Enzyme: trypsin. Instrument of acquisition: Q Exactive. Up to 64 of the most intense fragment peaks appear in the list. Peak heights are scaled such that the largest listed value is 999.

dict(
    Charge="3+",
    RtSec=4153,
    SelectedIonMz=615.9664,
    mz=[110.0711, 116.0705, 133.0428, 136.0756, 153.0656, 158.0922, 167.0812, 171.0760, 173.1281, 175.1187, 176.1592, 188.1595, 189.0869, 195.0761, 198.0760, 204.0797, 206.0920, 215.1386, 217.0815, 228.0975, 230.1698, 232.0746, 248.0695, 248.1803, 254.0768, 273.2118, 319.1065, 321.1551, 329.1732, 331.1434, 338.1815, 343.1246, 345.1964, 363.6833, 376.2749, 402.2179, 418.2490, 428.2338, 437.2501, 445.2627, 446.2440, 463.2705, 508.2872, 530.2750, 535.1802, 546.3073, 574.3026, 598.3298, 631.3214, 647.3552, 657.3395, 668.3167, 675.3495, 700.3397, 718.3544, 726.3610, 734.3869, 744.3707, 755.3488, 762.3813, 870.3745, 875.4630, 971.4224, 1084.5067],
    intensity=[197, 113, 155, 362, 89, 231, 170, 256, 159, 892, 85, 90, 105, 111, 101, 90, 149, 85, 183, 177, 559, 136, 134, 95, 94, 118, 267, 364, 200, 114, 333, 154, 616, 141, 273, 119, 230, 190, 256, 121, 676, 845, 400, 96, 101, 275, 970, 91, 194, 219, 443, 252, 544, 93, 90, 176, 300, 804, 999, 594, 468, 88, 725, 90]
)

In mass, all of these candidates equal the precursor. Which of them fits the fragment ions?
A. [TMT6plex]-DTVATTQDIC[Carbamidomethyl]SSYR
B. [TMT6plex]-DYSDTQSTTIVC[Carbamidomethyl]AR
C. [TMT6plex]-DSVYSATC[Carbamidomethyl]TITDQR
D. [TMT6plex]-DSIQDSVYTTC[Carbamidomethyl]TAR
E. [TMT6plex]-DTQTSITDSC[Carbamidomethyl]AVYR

Option E, [TMT6plex]-DTQTSITDSC[Carbamidomethyl]AVYR. b and y ions matched: 4 for A, 2 for B, 2 for C, 2 for D and 15 for E.

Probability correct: 99%
Fragment ions: y1+ at 175.1187, y2+ at 338.1815, y3+ at 437.2501, y4+ at 508.2872, y5+ at 668.3167, y6+ at 755.3488, y7+ at 870.3745, y8+ at 971.4224, y9+ at 1084.5067, b1+ at 345.1964, b2+ at 446.2440, b3+ at 574.3026, b4+ at 675.3495, b5+ at 762.3813, b6+ at 875.4630, y1-NH3+ at 158.0922, y2-NH3+ at 321.1551, b2-H2O+ at 428.2338, b4-H2O+ at 657.3395, b5-H2O+ at 744.3707, a2+ at 418.2490, a3+ at 546.3073, a4+ at 647.3552, a5+ at 734.3869, internal-TS-H2O at 171.0760, internal-TS at 189.0869, internal-C[Carbamidomethyl]A-CO at 204.0797, internal-IT at 215.1386, internal-TD at 217.0815, internal-C[Carbamidomethyl]A at 232.0746, internal-SC[Carbamidomethyl] at 248.0695, internal-SC[Carbamidomethyl]A at 319.1065, internal-C[Carbamidomethyl]AV at 331.1434, Imm-C(cam) at 133.0428, Imm-Y at 136.0756, cleaved tag at 230.1698